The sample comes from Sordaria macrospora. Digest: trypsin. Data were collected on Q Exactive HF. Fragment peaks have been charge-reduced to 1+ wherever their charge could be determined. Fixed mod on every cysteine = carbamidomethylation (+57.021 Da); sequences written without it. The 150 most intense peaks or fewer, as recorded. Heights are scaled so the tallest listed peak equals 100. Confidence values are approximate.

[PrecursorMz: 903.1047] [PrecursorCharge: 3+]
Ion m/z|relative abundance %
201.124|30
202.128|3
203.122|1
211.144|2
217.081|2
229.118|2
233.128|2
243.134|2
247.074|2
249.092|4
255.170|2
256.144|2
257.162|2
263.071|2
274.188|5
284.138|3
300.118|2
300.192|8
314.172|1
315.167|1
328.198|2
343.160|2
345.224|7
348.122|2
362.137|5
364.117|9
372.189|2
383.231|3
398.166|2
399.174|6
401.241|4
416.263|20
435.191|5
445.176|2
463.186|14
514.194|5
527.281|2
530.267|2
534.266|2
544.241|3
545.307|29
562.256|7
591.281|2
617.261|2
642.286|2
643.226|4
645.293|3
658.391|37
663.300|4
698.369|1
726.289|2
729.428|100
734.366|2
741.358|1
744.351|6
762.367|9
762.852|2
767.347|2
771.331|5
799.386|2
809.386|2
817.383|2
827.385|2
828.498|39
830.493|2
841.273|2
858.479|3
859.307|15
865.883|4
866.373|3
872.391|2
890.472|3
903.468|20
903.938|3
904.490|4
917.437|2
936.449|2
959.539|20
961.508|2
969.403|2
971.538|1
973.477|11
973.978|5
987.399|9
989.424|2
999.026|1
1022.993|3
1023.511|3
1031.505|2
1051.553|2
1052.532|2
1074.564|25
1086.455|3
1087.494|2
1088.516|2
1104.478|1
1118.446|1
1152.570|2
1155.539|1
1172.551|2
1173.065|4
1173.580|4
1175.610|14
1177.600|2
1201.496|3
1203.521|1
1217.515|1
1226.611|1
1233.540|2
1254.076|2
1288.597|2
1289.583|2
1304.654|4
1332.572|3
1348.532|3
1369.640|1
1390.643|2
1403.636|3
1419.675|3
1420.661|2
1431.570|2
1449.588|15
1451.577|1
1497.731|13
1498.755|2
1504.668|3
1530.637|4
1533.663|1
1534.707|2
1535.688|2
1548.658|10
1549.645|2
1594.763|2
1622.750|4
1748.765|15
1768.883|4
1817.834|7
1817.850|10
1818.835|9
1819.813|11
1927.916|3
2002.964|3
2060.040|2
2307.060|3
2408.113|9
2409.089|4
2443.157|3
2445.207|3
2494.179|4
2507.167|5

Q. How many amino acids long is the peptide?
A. The peptide has 24 residues.

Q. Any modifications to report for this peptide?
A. Yes, specifically oxidation on M5.

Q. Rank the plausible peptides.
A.
  SIVTM(+15.99)DVKPWDDETDMVALEAAVR	99%

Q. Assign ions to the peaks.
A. y2 274.19; y3 345.22; y4 416.26; y5 545.31; y6 658.39; y7 729.43; y8 828.50; y9 959.54; y10 1074.56; y11 1175.61; y12 1304.65; y13 1419.68; y14 1534.71; y16 1817.83; y17(2+) 973.48; y18(2+) 1022.99; y20 2307.06; y21 2408.11; y22 2507.17; y22(2+) 1254.08; b2 201.12; b3 300.19; b4 401.24; b6 663.30; b7 762.37; b8 890.47; b12 1403.64; b14(2+) 817.38; b15 1748.77; y2-NH3 257.16; y3-NH3 328.20; y17-H2O 1927.92; b4-H2O 383.23; b5-H2O 530.27; b6-H2O 645.29; b7-CH4SO 698.37; b7-H2O 744.35; b15-H2O(2+) 865.88; b15-NH3(2+) 866.37; internal-TD 217.08; internal-LE 243.13; internal-DM 247.07; internal-TM(+15.99) 249.09; internal-PW-CO 256.14; internal-M(+15.99)D 263.07; internal-PW 284.14; internal-ALE 314.17; internal-TDM 348.12; internal-M(+15.99)DV 362.14; internal-TM(+15.99)D 364.12; internal-VTM(+15.99)D 463.19; internal-PWDD 514.19; b2 iso1 202.13; y17(2+) iso1 973.98; y16 iso1 1818.84